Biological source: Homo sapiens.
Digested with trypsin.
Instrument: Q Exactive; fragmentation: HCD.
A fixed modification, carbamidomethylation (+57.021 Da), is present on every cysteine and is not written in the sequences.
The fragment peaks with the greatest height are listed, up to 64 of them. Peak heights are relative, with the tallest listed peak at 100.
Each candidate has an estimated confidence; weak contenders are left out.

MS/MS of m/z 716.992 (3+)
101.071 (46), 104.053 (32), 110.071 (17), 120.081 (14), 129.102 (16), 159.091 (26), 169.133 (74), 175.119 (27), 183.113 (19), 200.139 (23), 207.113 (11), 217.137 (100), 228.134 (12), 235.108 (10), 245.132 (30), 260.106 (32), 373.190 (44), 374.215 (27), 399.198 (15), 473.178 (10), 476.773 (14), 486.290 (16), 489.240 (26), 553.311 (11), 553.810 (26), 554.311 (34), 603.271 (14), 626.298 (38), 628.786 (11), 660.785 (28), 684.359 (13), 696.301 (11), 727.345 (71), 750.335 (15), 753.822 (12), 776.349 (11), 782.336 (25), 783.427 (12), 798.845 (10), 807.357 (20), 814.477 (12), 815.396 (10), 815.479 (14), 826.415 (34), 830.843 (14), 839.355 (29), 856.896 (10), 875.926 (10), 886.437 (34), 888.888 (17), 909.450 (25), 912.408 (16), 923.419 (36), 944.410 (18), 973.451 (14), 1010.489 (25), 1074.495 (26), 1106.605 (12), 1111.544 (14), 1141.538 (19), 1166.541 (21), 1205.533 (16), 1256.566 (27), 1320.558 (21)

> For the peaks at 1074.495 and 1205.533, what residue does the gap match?
They sit 131.038 apart, and that matches methionine (M) (residue mass 131.040).

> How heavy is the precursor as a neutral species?
2147.954 Da, which is the difference m/z − 1.00728 multiplied by 3.

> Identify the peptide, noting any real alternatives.
IMQVNGWDMTM(ox)VTHDQAR [99%]

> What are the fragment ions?
| m/z | ion |
|---|---|
| 101.071 | imm. Q |
| 104.053 | imm. M |
| 110.071 | imm. H |
| 159.091 | imm. W |
| 175.119 | y1+ |
| 200.139 | internal-QV-CO |
| 217.137 | a2+ |
| 228.134 | internal-QV |
| 245.132 | b2+ |
| 260.106 | internal-MQ |
| 373.190 | b3+ |
| 374.215 | y3+ |
| 399.198 | internal-QVNG |
| 473.178 | internal-NGWD |
| 489.240 | y4+ |
| 603.271 | y10++ |
| 626.298 | y5+ |
| 628.786 | y11-CH4SO++ |
| 660.785 | y11++ |
| 727.345 | y6+ |
| 750.335 | y13-CH4SO++ |
| 753.822 | y12++ |
| 782.336 | y13++ |
| 807.357 | y14-CH4SO++ |
| 826.415 | y7+ |
| 830.843 | y14-NH3++ |
| 839.355 | y14++ |
| 856.896 | y15-CH4SO++ |
| 888.888 | y15++ |
| 909.450 | y8-CH4SO+ |
| 944.410 | y16-NH3++ |
| 973.451 | y8+ |
| 1074.495 | y9+ |
| 1141.538 | y10-CH4SO+ |
| 1205.533 | y10+ |
| 1256.566 | y11-CH4SO+ |
| 1320.558 | y11+ |

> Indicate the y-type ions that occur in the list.
y1, y3, y4, y5, y6, y7, y8, y9, y10, y11, y12, y13, y14 and y15.

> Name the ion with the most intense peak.
The ion at m/z 217.137 is a2+, corresponding to the first 2 residues (IM), charge 1+, minus CO.

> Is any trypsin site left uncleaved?
No missed cleavages.